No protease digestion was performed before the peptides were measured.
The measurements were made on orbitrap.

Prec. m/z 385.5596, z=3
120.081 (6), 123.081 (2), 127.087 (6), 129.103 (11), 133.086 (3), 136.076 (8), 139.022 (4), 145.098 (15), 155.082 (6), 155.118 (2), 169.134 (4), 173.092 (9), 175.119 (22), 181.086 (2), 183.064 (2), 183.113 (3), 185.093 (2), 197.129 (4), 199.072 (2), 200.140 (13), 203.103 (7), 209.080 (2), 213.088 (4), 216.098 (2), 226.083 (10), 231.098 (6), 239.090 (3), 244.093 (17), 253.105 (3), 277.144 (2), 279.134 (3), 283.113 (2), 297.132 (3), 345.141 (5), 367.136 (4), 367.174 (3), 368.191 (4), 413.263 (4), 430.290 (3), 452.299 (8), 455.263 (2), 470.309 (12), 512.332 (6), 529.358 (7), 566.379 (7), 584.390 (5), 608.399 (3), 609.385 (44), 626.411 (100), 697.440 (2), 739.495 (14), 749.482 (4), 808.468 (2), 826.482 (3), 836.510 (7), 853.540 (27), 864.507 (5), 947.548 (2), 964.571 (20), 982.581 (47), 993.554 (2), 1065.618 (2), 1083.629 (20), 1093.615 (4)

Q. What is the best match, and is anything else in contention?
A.
#1 ATENIPVVRR	99%

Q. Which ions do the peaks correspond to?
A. 175.12 y1; 430.29 y3; 529.36 y4; 626.41 y5; 739.50 y6; 853.54 y7; 982.58 y8; 1083.63 y9; 173.09 b2; 413.26 y3-17; 512.33 y4-17; 609.39 y5-17; 836.51 y7-17; 964.57 y8-18; 1065.62 y9-18; 155.08 b2-18; 145.10 a2; 169.13 PV-28 internal; 197.13 PV internal; 203.10 TE-28 internal; 213.09 TE-18 internal; 216.10 EN-28 internal; 226.08 EN-18 internal; 231.10 TE internal; 244.09 EN internal; 345.14 TEN internal; 452.30 PVVR internal

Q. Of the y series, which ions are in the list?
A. y1, y3, y4, y5, y6, y7, y8 and y9.

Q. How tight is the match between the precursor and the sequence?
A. m/z (calc) = 385.5595; error = +0.2 ppm.